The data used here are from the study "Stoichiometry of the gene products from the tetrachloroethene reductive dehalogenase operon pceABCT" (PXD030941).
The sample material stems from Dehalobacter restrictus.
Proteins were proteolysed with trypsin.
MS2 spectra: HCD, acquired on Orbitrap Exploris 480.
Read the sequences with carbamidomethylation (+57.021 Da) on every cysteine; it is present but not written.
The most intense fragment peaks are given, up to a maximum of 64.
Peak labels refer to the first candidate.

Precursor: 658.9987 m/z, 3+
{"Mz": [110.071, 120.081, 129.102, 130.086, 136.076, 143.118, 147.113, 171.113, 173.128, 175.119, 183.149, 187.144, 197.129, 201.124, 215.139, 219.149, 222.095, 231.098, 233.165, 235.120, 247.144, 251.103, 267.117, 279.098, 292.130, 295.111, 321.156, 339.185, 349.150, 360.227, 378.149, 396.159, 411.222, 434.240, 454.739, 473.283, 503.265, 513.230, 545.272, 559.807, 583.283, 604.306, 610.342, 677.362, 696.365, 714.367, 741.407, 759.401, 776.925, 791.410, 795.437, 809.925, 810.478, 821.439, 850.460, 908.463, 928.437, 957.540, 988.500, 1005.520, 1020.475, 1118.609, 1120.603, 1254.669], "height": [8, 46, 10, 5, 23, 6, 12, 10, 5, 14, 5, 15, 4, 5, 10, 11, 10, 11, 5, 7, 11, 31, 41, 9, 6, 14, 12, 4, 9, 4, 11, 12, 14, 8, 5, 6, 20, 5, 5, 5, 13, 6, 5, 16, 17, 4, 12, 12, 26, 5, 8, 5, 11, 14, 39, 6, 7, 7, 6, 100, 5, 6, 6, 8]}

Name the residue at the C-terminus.
R, that is, arginine.

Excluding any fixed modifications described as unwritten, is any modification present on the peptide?
Negative.

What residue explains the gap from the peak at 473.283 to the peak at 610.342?
Peak-to-peak difference 137.059; matches histidine (H), residue mass 137.059.

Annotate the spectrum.
y1 +R 175.12
y5 473.28
y6 +H 610.34
y8 +PN 821.44
y8++ 411.22
y9 +S 908.46
y9++ 454.74
y10 +P 1005.52
y10++ 503.27
y11 +I 1118.61
y11++ 559.81
b2 +MY 295.11
b3 +T 396.16
y10-NH3 988.50
y14-H2O++ 696.37
b3-H2O 378.15
a2 267.12
internal LG-CO 143.12
internal LG 171.11
internal TL-CO 187.14
internal TL-H2O 197.13
internal TL 215.14
internal SGF 292.13
internal GSGF 349.15
H immonium 110.07
F immonium 120.08
Y immonium 136.08

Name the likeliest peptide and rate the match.
MYTLGSGFIPSPNHAGGLR (very high, 99%)